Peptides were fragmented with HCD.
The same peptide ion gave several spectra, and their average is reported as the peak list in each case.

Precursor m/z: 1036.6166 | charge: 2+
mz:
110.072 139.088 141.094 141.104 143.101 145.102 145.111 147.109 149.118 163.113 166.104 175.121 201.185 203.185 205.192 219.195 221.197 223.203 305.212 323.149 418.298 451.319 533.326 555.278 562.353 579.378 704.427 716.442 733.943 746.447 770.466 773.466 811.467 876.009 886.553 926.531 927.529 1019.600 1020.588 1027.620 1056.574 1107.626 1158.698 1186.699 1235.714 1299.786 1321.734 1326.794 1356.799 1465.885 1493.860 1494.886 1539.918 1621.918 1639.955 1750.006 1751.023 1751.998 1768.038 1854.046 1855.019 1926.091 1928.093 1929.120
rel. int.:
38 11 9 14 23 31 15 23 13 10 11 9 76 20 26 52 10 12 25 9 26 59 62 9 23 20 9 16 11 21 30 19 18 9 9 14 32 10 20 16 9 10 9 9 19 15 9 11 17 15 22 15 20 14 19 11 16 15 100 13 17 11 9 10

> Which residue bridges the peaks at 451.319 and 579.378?
The distance between the peaks is 128.059, which fits the residue mass of glutamine (Q), 128.059.

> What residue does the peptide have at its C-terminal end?
Lysine (K)

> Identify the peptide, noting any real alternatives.
(+304.21)-LDGRPVMIIGHQK(+304.21) [firm, 99%]

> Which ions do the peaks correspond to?
110.072: immonium H; 305.212: tag ion; 323.149: internal-GHQ; 418.298: b1; 451.319: y1; 533.326: b2; 562.353: a3; 579.378: y2; 716.442: y3; 746.447: b4; 770.466: y11²⁺; 773.466: y4; 811.467: b12²⁺; 886.553: y5; 1027.620: parent-H2O²⁺; 1056.574: b7-NH3; 1158.698: a8; 1186.699: b8; 1299.786: b9; 1326.794: y9; 1356.799: b10; 1465.885: y10-NH3; 1493.860: b11; 1494.886: b11 M+1; 1539.918: y11; 1621.918: b12

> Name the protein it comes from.
Acetyl-coenzyme A carboxylase carboxyl transferase subunit alpha (accA, P0ABD5), residues 108 to 120.

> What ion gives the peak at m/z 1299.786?
The m/z 1299.786 peak is b9, meaning the first 9 residues (LDGRPVMII), charge 1+.

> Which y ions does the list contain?
y1, y2, y3, y4, y5, y9 and y11.

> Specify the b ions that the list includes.
b1, b2, b4, b8, b9, b10, b11 and b12.